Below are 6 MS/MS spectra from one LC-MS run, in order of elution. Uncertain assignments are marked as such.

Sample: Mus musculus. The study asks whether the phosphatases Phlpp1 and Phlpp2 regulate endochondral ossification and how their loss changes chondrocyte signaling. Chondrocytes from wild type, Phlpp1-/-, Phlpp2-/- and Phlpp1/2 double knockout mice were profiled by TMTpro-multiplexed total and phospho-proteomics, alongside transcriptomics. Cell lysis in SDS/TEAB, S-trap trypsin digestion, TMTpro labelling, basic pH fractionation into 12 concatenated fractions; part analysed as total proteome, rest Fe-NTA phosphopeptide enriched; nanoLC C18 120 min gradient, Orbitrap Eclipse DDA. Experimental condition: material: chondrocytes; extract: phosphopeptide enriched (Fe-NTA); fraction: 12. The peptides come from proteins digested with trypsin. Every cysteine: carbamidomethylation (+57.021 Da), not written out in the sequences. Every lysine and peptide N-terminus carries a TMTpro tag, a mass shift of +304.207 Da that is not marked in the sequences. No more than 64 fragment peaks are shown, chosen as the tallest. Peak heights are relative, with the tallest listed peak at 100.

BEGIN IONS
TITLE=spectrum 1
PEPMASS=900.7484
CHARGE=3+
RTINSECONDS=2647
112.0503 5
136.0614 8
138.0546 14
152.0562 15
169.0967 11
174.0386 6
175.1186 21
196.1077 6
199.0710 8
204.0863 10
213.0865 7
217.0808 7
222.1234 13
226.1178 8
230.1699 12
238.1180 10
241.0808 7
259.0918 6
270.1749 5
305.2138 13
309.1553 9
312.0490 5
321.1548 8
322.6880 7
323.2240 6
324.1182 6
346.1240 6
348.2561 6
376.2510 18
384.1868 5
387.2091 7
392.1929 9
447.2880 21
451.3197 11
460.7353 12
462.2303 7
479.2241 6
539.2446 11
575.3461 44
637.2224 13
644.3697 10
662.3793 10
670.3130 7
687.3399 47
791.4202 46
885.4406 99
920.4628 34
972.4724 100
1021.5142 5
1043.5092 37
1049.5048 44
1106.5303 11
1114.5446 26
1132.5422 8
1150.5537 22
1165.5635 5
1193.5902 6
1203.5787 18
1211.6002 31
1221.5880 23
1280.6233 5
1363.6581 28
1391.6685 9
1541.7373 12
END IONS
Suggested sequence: AAQSEEETATS[+79.9663]PAASPTPQSAER (secure, 98%)
Peak identities: y(1) (175.12) | y(4) (462.23) | y(6) (687.34) | y(8) (885.44) | y(9) (972.47) | y(10) (1043.51) | y(11) (1114.54) | y(12) (1211.60) | b(1) (376.25) | b(2) (447.29) | b(3) (575.35) | b(4) (662.38) | b(5) (791.42) | b(6) (920.46) | b(7) (1049.50) | b(8) (1150.55) | b(9) (1221.59) | y(6)-NH3 (670.31) | y(12)-H2O (1193.59) | y(13)-H3PO4 (1280.62) | b(4)-H2O (644.37) | b(8)-H2O (1132.54) | b(9)-H2O (1203.58) | b(11)-H3PO4 (1391.67) | a(1) (348.26) | a(7) (1021.51) | internal PA (169.10) | internal SE-H2O (199.07) | internal SE (217.08) | internal PQ (226.12) | internal EE-H2O (241.08) | internal EE (259.09) | internal SEE (346.12) | internal PQSA (384.19) | intact tag (305.21)

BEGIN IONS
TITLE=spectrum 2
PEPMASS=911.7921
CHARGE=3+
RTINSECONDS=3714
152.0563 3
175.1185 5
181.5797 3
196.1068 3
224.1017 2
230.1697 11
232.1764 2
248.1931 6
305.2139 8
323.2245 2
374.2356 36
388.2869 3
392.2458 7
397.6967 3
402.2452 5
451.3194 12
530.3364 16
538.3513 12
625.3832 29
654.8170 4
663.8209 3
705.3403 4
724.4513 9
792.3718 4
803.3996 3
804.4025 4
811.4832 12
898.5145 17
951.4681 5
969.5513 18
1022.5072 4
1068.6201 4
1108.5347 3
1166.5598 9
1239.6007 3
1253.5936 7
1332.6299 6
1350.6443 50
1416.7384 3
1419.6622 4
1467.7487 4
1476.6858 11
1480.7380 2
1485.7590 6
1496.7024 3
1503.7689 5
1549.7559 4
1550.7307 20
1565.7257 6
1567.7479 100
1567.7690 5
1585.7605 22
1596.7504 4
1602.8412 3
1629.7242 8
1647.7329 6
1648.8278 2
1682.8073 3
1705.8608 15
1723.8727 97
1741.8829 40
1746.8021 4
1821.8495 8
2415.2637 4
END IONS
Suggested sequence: RSPSASS[+79.9663]LSSM[+15.9949]SSVASSVSSK (outside chance, 25%) or RSPSASSLS[+79.9663]SM[+15.9949]SSVASSVSSK (outside chance, 20%) or RSPSAS[+79.9663]SLSSM[+15.9949]SSVASSVSSK (outside chance, 20%) or RS[+79.9663]PSASSLSSM[+15.9949]SSVASSVSSK (outside chance, 15%) or other (outside chance, 20%)
These differ only in where the modification sits.
Peak identities for the leading candidate: y(1) (451.32) | y(2) (538.35) | y(3) (625.38) | y(4) (724.45) | y(5) (811.48) | y(6) (898.51) | y(7) (969.55) | y(8) (1068.62) | b(2)-H2O (530.34) | b(9)-H2O (1239.60) | b(10)-H2O 2+ (663.82) | b(12)-H3PO4 (1480.74) | b(13)-H3PO4 (1567.77) | b(13)-H2O (1647.73) | b(14)-H2O (1746.80) | intact tag (305.21)

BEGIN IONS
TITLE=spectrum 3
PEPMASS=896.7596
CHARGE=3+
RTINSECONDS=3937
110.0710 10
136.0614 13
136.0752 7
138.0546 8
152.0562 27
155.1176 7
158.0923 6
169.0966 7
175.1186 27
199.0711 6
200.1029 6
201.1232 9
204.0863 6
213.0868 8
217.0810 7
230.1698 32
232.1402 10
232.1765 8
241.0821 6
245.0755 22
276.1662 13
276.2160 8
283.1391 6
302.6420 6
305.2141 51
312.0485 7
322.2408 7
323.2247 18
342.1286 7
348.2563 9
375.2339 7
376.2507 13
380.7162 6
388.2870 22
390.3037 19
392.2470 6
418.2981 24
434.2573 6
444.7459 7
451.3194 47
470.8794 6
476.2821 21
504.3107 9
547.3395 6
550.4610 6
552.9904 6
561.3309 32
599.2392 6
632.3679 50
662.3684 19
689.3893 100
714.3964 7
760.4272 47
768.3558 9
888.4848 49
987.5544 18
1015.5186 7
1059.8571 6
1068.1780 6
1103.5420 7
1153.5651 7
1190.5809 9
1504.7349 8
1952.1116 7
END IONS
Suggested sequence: AAGGAGAQVGGS[+79.9663]ISS[+79.9663]GSSASSVTVTR via the M+2 peak (outside chance, 10%) or AAGGAGAQVGGS[+79.9663]IS[+79.9663]SGSSASSVTVTR via the M+2 peak (outside chance, 5%) or AAGGAGAQVGGSISS[+79.9663]GS[+79.9663]SASSVTVTR via the M+2 peak (outside chance, 5%) or AAGGAGAQVGGS[+79.9663]ISSGS[+79.9663]SASSVTVTR via the M+2 peak (outside chance, 5%) or other (favoured, 75%)
These differ only in where the modification sits.
Peak identities for the leading candidate: y(1) (175.12) | y(2) (276.17) | y(3) (375.23) | y(4) (476.28) | b(1) (376.25) | b(3) (504.31) | b(4) (561.33) | b(5) (632.37) | b(6) (689.39) | b(7) (760.43) | b(8) (888.48) | b(9) (987.55) | y(1)-NH3 (158.09) | a(1) (348.26) | internal AQ (200.10) | internal IS (201.12) | intact tag (305.21)

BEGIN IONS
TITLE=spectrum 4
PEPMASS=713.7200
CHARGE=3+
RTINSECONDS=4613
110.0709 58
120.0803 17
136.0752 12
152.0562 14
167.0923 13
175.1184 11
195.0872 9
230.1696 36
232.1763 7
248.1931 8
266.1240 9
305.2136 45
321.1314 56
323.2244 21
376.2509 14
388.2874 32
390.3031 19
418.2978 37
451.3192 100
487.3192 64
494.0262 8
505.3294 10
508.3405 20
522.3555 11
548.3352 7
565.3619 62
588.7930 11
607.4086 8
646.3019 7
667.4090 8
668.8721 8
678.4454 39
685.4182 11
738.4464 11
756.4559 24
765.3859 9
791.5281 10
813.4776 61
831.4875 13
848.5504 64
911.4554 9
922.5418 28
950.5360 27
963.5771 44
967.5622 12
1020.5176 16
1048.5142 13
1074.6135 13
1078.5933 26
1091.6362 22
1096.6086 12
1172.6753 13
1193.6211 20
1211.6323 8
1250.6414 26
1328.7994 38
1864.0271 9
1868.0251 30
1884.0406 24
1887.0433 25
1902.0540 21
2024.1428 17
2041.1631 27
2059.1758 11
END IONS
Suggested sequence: ISPT[+79.9663]AGHQN[+0.9840]GLLNK (probable, 90%)
Peak identities: y(1) (451.32) | y(2) (565.36) | y(3) (678.45) | y(4) (791.53) | y(5) (848.55) | y(6) (963.58) | y(7) (1091.64) | b(1) (418.30) | b(2) (505.33) | b(6) (911.46) | b(7) (1048.51) | b(8) 2+ (588.79) | b(9) 2+ (646.30) | y(2)-NH3 (548.34) | y(7)-NH3 (1074.61) | b(2)-H2O (487.32) | b(4)-H3PO4 (685.42) | b(4)-H2O (765.39) | b(5)-H3PO4 (756.46) | b(6)-H3PO4 (813.48) | b(7)-H3PO4 (950.54) | b(8)-H3PO4 (1078.59) | b(9)-H3PO4 (1193.62) | b(10)-H3PO4 (1250.64) | a(1) (390.30) | a(7) (1020.52) | internal GH-CO (167.09) | internal GH (195.09) | internal HQ (266.12) | immonium H (110.07) | intact tag (305.21)

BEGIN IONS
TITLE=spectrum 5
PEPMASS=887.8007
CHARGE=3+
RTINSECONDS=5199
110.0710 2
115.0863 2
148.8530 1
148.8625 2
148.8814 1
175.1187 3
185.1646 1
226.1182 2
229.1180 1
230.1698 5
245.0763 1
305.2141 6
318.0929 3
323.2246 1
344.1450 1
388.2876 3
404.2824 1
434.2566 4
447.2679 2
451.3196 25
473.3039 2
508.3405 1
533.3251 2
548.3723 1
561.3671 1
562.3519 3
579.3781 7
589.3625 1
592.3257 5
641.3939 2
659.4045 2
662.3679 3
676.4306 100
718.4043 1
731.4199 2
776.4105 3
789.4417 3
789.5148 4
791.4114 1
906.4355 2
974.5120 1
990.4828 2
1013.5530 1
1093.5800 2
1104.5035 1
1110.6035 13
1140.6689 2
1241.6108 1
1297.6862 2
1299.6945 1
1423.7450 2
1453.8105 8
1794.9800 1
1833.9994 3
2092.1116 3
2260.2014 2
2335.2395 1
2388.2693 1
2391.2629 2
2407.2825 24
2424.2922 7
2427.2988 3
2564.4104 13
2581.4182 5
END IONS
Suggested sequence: PAPAETLRPFS[+79.9663]PPQGPPPPPAR (probable, 90%)
Peak identities: y(1) (175.12) | y(7) (731.42) | y(10) (1013.55) | y(11) (1110.60) | b(2) (473.30) | b(4) (641.39) | b(8) (1140.67) | y(11)-NH3 (1093.58) | y(14)-H3PO4 (1423.75) | b(11)-H3PO4 (1453.81) | intact tag (305.21)

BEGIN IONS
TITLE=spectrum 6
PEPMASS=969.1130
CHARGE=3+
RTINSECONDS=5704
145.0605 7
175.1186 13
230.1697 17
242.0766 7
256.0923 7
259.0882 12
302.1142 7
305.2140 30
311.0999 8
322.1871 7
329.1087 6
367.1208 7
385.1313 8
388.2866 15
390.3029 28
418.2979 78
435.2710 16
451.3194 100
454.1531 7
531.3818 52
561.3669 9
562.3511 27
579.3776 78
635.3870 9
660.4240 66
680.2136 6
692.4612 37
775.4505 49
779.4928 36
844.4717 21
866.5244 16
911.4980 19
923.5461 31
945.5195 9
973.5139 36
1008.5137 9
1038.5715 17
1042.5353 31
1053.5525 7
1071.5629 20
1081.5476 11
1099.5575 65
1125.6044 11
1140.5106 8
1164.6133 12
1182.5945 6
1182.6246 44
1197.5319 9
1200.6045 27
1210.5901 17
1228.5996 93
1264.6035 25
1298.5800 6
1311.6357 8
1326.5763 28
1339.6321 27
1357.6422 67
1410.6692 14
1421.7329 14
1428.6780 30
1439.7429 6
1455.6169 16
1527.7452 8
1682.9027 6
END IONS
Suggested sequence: LLEDS[+79.9663]ES[+79.9663]GEEAVGSNGSSLQK via the M+1 peak (probable, 90%)
Peak identities: y(1) (451.32) | y(2) (579.38) | y(3) (692.46) | y(4) (779.49) | y(5) (866.52) | y(6) (923.55) | b(1) (418.30) | b(2) (531.38) | b(3) (660.42) | b(4) (775.45) | y(2)-H2O (561.37) | y(2)-NH3 (562.35) | y(9)-NH3 (1164.61) | b(5)-H3PO4 (844.47) | b(6)-H3PO4 (973.51) | b(7)-H3PO4 (1140.51) | b(8)-H3PO4 (1197.53) | b(9)-H3PO4 (1326.58) | b(10)-H3PO4 (1455.62) | a(1) (390.30) | internal GS (145.06) | intact tag (305.21)